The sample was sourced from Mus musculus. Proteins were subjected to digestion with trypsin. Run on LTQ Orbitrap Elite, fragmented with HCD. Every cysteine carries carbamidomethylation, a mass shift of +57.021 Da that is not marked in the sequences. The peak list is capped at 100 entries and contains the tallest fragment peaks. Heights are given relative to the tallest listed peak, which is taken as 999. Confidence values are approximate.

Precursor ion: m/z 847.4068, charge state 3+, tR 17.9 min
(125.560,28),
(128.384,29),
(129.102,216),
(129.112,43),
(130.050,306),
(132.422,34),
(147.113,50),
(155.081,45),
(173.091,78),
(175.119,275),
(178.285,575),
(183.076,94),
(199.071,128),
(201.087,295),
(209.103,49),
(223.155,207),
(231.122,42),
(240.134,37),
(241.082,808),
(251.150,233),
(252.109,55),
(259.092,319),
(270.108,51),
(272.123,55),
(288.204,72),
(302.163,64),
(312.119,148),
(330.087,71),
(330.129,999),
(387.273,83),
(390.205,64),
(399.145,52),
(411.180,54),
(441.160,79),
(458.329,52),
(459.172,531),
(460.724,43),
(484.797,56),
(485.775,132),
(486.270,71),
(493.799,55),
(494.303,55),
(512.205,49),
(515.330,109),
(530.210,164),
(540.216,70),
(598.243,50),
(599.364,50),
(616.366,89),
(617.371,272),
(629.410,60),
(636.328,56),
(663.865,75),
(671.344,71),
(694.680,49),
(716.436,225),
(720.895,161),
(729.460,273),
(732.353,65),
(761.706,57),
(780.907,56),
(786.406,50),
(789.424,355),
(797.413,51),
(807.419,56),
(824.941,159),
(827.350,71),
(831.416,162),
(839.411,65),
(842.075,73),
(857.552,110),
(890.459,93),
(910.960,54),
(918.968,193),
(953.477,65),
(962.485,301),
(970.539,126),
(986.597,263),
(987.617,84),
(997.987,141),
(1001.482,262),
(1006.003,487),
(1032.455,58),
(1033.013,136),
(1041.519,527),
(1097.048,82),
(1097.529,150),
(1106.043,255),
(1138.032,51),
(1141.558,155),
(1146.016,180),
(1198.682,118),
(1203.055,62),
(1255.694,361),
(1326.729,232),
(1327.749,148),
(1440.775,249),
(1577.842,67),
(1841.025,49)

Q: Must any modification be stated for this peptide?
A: Yes. What should be reported: acetylation on the N-terminus.

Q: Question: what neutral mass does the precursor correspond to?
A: 2539.199 Da, where the mass equals 3 times (m/z − 1.00728).

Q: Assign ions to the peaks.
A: 175.119: y(1) +R | 288.204: y(2) +L | 387.273: y(3) +V | 515.330: y(4) +Q | 729.460: y(6) +TL | 857.552: y(7) +K | 986.597: y(8) +E | 493.799: y(8)²⁺ | 1198.682: y(10) +PD | 1255.694: y(11) +G | 1326.729: y(12) +A | 663.865: y(12)²⁺ | 1440.775: y(13) +N | 720.895: y(13)²⁺ | 1577.842: y(14) +H | 789.424: y(14)²⁺ | 824.941: y(15)²⁺ +A | 890.459: y(16)²⁺ +M | 918.968: y(17)²⁺ +G | 962.485: y(18)²⁺ +S | 1006.003: y(19)²⁺ +S | 1041.519: y(20)²⁺ +A | 1106.043: y(21)²⁺ +E | 1141.558: y(22)²⁺ +A | 130.050: b(1) +(ac)-S | 259.092: b(2) +E | 330.129: b(3) +A | 459.172: b(4) +E | 530.210: b(5) +A | 484.797: y(8)-H2O²⁺ | 780.907: y(14)-NH3²⁺ | 953.477: y(18)-H2O²⁺ | 1033.013: y(20)-NH3²⁺ | 1097.048: y(21)-H2O²⁺ | 1097.529: y(21)-NH3²⁺ | 241.082: b(2)-H2O | 312.119: b(3)-H2O | 441.160: b(4)-H2O | 512.205: b(5)-H2O | 155.081: internal GP | 173.091: internal EA-CO | 183.076: internal EA-H2O | 201.087: internal EA | 209.103: internal AH | 252.109: internal HN | 270.108: internal GPD | 272.123: internal AEA | 129.112: imm(R) | 494.303: y(8)²⁺+i

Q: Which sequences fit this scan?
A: (ac)-SEAEASSGMAHNAGPDEKTLQVLR
Est. probability: 99%

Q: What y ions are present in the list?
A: y1, y2, y3, y4, y6, y7, y8, y10, y11, y12, y13, y14, y15, y16, y17, y18, y19, y20, y21 and y22.

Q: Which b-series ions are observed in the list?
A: b1, b2, b3, b4 and b5.